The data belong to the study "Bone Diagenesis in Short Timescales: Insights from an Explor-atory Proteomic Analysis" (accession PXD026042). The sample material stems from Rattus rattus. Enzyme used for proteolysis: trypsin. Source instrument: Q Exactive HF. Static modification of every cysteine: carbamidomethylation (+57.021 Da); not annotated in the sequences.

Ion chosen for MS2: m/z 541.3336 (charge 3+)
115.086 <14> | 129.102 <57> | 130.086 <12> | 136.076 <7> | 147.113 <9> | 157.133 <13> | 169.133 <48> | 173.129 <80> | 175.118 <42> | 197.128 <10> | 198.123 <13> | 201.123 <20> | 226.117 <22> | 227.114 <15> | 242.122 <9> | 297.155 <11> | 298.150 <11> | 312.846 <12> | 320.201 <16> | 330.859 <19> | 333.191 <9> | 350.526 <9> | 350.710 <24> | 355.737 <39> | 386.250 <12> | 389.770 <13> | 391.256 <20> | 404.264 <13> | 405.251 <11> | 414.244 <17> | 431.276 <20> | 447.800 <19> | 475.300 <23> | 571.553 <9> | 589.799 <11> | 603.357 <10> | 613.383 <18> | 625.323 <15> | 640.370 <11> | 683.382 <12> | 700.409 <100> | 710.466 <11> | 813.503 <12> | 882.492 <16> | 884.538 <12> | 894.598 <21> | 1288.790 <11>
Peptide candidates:
1) SRAVKPVALPQATKR [0.99]
Chemical formula: C71H128N24O19
Calculated mass: 1620.9788 Da
Intensity explained: 36%
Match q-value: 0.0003
Observed mass: 1620.979 Da
Stretches of unproven order: S1-V4, K5-P6, T13-K14
Peak assignments: {"y1": 175.12, "b2-NH3": 227.11, "int PQA": 297.16, "b3-NH3": 298.15, "b6^2+": 320.20, "y6^2+": 350.71, "y3-H2O": 386.25, "y3": 404.26, "b8^2+": 405.25, "b4": 414.24, "y4": 475.30, "y5": 603.36, "y6-NH3": 683.38, "y6": 700.41, "y7": 813.50, "y8": 884.54}